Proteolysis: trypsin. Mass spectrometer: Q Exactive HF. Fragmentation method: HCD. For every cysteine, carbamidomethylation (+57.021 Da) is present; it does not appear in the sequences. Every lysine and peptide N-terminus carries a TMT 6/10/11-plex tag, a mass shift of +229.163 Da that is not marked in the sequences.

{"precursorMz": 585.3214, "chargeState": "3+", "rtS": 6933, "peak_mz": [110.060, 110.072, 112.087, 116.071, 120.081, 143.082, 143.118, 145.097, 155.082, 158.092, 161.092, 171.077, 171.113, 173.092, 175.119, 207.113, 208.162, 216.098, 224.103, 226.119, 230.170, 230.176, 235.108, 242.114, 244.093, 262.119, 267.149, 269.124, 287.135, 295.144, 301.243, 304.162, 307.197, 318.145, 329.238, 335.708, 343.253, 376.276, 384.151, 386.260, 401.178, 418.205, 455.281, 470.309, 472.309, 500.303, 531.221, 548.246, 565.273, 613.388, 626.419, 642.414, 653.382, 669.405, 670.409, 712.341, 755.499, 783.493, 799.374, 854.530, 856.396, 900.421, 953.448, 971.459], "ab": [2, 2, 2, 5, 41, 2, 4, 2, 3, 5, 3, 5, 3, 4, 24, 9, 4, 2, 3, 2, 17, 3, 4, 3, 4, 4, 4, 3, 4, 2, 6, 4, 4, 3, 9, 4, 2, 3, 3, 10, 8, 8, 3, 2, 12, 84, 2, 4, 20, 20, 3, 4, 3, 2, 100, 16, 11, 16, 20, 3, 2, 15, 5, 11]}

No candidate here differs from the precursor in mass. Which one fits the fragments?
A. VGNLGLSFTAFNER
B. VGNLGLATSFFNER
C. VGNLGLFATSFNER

Option B. Match counts for b and y ions: 11 for A, 15 for B and 11 for C.

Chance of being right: 99%
Peak annotations: 112.087 = imm. R-NH3; 120.081 = imm. F; 143.118 = int(LG-CO); 145.097 = int(AT-CO); 155.082 = int(AT-H2O); 158.092 = y(1)-NH3+; 171.113 = int(LG); 173.092 = int(AT); 175.119 = y(1)+; 207.113 = int(SF-CO); 216.098 = int(NE-CO); 230.170 = whole tag; 235.108 = int(SF); 244.093 = int(NE); 262.119 = int(FN); 267.149 = int(FF-CO); 287.135 = y(2)-NH3+; 295.144 = int(FF); 301.243 = a(1)+; 304.162 = y(2)+; 329.238 = b(1)+; 386.260 = b(2)+; 401.178 = y(3)-NH3+; 418.205 = y(3)+; 472.309 = a(3)+; 500.303 = b(3)+; 548.246 = y(4)-NH3+; 565.273 = y(4)+; 613.388 = b(4)+; 642.414 = a(5)+; 653.382 = b(5)-NH3+; 670.409 = b(5)+; 712.341 = y(5)+; 755.499 = a(6)+; 783.493 = b(6)+; 799.374 = y(6)+; 854.530 = b(7)+; 900.421 = y(7)+; 953.448 = y(8)-H2O+; 971.459 = y(8)+